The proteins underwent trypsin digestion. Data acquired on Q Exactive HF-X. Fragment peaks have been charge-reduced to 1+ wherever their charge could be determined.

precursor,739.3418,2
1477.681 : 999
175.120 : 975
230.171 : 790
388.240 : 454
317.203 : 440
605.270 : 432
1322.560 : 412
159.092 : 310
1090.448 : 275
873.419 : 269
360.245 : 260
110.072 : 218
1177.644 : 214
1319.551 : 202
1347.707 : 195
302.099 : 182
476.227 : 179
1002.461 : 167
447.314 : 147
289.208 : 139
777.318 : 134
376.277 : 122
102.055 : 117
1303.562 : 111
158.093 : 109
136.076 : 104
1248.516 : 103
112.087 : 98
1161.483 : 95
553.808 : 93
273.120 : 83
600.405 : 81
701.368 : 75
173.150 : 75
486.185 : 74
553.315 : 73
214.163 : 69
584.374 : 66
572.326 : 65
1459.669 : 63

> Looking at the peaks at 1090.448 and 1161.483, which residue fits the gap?
The difference is 71.035, which corresponds to alanine (A), residue mass 71.037.

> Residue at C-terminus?
Arginine [R].

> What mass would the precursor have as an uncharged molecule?
1476.669 Da, from (m/z − 1.00728) × 2.

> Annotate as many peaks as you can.
175.12 [y1]; 476.23 [y3]; 605.27 [y4]; 777.32 [y6]; 1090.45 [y9]; 1161.48 [y10]; 317.20 [b1]; 388.24 [b2]; 572.33 [b4]; 701.37 [b5]; 873.42 [b7]; 1002.46 [b8]; 1303.56 [b10]; 158.09 [y1-NH3]; 273.12 [y2-NH3]; 289.21 [a1]; 360.25 [a2]; 1477.68 [p]; 302.10 [int. EGD]; 486.19 [int. PSEGD]; 102.06 [imm. E]; 112.09 [imm. R-NH3]; 159.09 [imm. W]; 230.17 [tag ion]

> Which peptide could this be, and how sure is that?
(tmt)-SAPSEGDEWDR
ID confidence: confident, 99%

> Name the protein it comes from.
Cerebral cavernous malformations 2 protein (CCM2, Q9BSQ5), residues 413 to 423.

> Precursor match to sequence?
m/z calculated: 739.3415. Resulting error: +0.4 ppm.

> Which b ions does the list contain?
b1, b2, b4, b5, b7, b8 and b10.